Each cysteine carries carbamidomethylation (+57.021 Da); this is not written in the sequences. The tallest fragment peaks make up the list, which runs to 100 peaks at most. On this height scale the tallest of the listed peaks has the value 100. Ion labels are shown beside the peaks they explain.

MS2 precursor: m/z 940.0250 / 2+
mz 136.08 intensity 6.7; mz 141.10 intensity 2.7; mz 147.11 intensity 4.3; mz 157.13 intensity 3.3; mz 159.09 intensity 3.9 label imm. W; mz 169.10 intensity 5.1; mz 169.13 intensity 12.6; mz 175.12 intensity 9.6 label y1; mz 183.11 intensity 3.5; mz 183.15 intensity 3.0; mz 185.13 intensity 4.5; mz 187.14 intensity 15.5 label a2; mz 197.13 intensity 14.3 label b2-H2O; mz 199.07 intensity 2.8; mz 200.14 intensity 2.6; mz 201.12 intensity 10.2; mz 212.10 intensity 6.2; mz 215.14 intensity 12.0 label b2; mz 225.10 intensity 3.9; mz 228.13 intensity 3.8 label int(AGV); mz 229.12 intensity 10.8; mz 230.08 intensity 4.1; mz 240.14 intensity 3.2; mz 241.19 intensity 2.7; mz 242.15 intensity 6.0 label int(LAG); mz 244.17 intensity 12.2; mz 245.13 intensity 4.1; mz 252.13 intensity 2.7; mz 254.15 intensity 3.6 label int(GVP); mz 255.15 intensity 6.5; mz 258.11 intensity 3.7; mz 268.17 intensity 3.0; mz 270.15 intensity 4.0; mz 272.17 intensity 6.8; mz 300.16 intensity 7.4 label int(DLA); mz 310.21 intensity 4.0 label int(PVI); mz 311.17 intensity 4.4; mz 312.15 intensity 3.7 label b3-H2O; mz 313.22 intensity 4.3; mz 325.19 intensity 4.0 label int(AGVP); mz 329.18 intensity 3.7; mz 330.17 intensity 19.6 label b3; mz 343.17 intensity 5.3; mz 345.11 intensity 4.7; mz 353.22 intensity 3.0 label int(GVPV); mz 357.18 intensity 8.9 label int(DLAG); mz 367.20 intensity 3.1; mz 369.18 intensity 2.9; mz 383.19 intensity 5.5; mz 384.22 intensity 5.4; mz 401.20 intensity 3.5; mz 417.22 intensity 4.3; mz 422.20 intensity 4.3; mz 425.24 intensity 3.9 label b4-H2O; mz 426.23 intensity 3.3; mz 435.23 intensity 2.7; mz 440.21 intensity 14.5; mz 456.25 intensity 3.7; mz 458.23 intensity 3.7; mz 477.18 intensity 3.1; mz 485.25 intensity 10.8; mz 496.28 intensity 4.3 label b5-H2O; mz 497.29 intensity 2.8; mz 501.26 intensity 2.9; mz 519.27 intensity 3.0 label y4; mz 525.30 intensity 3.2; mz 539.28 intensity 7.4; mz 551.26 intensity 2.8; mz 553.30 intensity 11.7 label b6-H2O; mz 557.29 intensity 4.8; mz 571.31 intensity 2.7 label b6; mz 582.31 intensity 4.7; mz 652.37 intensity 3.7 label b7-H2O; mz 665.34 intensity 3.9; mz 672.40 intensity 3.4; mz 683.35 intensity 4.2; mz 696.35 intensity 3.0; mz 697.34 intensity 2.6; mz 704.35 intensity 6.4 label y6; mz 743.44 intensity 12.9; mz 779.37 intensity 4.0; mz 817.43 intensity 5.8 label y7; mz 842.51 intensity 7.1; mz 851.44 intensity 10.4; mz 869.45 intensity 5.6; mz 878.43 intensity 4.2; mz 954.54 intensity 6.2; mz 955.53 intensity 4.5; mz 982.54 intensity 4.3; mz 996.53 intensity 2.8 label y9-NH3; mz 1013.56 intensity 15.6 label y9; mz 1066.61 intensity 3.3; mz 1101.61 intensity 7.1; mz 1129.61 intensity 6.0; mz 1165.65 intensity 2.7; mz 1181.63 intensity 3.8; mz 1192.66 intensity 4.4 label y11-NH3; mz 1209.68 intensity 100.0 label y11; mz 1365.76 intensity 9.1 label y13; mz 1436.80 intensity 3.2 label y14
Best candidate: TIDLAGVPVPVIGQGTWR
Chance of being right: 0.99
Runners-up: nothing close
Formula: C86H139N23O24
Theoretical neutral mass: 1878.0363 Da
Share of listed intensity explained: 45%
Bond coverage: 11 of 17

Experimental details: Digested with trypsin. Run on Q Exactive, fragmented with HCD.